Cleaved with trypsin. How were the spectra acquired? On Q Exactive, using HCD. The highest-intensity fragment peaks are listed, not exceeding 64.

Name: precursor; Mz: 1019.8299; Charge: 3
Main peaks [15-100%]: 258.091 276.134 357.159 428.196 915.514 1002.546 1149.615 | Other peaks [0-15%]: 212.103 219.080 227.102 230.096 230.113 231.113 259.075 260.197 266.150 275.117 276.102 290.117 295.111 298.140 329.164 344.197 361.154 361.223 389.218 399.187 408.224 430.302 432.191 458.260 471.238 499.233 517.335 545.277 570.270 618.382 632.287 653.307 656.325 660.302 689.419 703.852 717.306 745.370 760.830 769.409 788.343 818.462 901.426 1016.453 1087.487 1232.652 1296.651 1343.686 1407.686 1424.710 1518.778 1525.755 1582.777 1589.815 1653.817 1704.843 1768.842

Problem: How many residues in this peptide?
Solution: Number of residues: 30.

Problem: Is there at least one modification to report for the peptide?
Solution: Yes. On the peptide: carbamidomethylation on C6, oxidation on M11 and oxidation on M19.

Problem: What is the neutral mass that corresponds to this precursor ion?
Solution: The neutral mass is 3056.468 Da, from (m/z − 1.00728) × 3.

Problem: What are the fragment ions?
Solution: 260.197 is y2 +IK | 430.302 is y4 +GL | 517.335 is y5 +S | 618.382 is y6 +T | 689.419 is y7 +A | 818.462 is y8 +E | 915.514 is y9 +P | 458.260 is y9++ | 1002.546 is y10 +S | 1149.615 is y11 +F | 1296.651 is y12 +M(ox) | 1424.710 is y13 +Q | 1525.755 is y14 +T | 1582.777 is y15 +G | 1653.817 is y16 +A | 1768.842 is y17 +D | 276.134 is b3 +GFA | 389.218 is b4 +I | 745.370 is b7 +PC(cam)V | 1232.652 is y12-CH4SO | 1407.686 is y13-NH3 | 703.852 is y13-H2O++ | 1518.778 is y15-CH4SO | 1589.815 is y16-CH4SO | 1704.843 is y17-CH4SO | 361.223 is a4 | 212.103 is int. TQ-H2O | 219.080 is int. AM(ox) | 227.102 is int. PE | 230.096 is int. PC(cam)-CO | 230.113 is int. TQ | 258.091 is int. PC(cam) | 276.102 is int. QM(ox) | 290.117 is int. AAM(ox) | 295.111 is int. M(ox)F | 298.140 is int. PEA | 357.159 is int. PC(cam)V | 361.154 is int. AAAM(ox) | 399.187 is int. PEAT | 428.196 is int. PC(cam)VA | 499.233 is int. PC(cam)VAA | 570.270 is int. PC(cam)VAAA

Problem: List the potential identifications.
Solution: GFAIPC(cam)VAAAM(ox)ALDAGTQM(ox)FSPEATSGLIK
Certainty: firm